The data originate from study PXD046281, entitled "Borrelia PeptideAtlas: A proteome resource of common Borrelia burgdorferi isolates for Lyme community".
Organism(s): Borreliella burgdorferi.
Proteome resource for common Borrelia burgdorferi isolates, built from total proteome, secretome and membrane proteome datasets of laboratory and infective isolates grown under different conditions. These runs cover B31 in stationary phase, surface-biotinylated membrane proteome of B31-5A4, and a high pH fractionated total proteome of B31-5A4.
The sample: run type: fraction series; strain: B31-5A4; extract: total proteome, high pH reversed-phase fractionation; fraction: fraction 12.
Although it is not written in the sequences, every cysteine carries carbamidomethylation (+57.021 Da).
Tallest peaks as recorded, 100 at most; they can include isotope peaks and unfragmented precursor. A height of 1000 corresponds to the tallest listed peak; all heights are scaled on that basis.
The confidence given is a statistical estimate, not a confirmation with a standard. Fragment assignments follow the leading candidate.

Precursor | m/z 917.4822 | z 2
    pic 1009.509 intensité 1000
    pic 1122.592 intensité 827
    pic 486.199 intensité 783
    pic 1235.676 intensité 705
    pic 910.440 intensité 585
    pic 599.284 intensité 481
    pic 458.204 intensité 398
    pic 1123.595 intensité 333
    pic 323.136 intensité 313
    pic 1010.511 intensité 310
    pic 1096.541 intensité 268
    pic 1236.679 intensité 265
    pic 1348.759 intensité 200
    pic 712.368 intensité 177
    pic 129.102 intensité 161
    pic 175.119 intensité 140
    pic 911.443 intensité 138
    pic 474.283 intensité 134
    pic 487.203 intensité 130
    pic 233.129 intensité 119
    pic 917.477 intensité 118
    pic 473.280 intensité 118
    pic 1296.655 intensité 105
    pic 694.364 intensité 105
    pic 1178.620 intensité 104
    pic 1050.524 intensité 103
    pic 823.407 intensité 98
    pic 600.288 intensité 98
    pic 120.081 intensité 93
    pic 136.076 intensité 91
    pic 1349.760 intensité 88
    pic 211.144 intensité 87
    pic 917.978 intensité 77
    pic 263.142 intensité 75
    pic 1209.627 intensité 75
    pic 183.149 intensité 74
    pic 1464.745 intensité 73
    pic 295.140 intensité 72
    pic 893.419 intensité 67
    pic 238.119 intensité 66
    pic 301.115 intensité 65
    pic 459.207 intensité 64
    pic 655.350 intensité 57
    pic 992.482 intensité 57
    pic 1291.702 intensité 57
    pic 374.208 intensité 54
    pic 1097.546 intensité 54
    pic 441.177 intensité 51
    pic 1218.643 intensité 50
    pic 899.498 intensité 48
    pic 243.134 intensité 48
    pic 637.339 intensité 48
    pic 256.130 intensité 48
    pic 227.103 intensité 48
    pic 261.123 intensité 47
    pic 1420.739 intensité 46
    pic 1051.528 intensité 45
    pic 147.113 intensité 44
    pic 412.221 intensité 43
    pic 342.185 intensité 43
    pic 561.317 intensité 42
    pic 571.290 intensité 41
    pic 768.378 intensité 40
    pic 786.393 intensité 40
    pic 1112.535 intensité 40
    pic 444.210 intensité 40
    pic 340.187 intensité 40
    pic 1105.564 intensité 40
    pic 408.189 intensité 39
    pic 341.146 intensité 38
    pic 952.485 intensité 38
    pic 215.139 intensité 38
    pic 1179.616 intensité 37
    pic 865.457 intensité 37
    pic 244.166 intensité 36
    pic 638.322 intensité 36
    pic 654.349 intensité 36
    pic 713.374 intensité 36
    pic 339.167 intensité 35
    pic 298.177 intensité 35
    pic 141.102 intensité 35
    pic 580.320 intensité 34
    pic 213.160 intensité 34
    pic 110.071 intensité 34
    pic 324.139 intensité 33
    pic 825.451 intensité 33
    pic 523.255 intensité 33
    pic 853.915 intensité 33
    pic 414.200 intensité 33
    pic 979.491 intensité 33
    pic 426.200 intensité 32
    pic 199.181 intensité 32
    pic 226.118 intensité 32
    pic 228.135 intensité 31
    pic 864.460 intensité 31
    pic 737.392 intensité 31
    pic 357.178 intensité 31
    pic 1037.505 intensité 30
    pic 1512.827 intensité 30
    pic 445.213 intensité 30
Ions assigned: y1 +R at 175.12; y5 at 580.32; y6 +N at 694.36; y7 +E at 823.41; y8 +S at 910.44; y9 +V at 1009.51; y10 +I at 1122.59; y11 +L at 1235.68; y12 +L at 1348.76; b3 +[Glu->pyro-Glu]-ENP at 323.14; b4 +Y at 486.20; b5 +L at 599.28; b6 +L at 712.37; b7 +I at 825.45; y8-NH3 at 893.42; y9-NH3 at 992.48; y10-NH3 at 1105.56; y11-NH3 at 1218.64; a3 at 295.14; a4 at 458.20; a5 at 571.29; parent++ at 917.48; int(IV) at 213.16; int(PY-CO) at 233.13; int(PY) at 261.12; int(ENG) at 301.12; int(PYL) at 374.21; Imm-Y at 136.08; b3 isotope at 324.14; a4 isotope at 459.21; b4 isotope at 487.20; b5 isotope at 600.29; b6 isotope at 713.37; y8 isotope at 911.44; parent++ isotope at 917.98; y9 isotope at 1010.51; y10 isotope at 1123.60; y11 isotope at 1236.68; y12 isotope at 1349.76
Proposed peptide: [Glu->pyro-Glu]-ENPYLLIVSENGYGKR, probability 99%
Theoretical neutral mass: 1832.9421 Da
Matched intensity: 71%
Bond coverage: 10 of 15
Observed mass: 1832.950 Da
Residues the ladder does not order: E1-P3, G12-K15